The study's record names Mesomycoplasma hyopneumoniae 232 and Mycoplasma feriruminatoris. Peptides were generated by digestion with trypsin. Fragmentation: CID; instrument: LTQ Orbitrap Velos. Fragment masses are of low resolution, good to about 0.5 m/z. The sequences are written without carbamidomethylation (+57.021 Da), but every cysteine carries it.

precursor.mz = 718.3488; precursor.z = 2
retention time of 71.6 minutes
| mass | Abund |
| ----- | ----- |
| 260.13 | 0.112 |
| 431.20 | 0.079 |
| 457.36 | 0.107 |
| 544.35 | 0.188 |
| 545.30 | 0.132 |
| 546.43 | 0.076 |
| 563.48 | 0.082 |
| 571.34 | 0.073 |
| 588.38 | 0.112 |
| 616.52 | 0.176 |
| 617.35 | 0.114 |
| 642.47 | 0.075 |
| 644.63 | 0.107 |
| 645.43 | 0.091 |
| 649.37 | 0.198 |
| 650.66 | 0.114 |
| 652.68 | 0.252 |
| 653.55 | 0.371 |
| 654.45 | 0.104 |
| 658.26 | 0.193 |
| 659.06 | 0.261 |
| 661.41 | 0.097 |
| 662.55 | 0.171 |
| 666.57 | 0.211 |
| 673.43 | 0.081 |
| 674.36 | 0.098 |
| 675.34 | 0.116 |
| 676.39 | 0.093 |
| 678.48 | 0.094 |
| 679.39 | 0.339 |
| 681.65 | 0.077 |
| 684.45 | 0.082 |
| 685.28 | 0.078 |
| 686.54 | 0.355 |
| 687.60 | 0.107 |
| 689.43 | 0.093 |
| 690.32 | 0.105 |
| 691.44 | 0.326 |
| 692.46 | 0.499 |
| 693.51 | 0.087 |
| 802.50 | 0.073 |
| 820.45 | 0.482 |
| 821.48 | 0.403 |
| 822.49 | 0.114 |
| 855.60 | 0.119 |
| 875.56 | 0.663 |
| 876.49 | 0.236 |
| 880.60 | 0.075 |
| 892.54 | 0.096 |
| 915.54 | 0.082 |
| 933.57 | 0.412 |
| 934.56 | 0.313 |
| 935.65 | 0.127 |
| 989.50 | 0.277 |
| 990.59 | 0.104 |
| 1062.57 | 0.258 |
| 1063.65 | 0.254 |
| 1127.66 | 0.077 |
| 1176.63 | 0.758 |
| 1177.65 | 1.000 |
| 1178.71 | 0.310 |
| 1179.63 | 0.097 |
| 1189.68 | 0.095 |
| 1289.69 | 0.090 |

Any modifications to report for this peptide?
None to report.

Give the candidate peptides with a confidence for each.
MKNEIEFSFYK - 0.99

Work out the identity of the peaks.
  260.13 b2
  457.36 y3
  544.35 y4
  588.38 a5
  616.52 b5
  673.43 y5-H2O
  674.36 y5-NH3
  691.44 y5
  802.50 y6-H2O
  820.45 y6
  892.54 b7
  915.54 y7-H2O
  933.57 y7
  934.56 y7 iso1
  1062.57 y8
  1176.63 y9
  1289.69 b10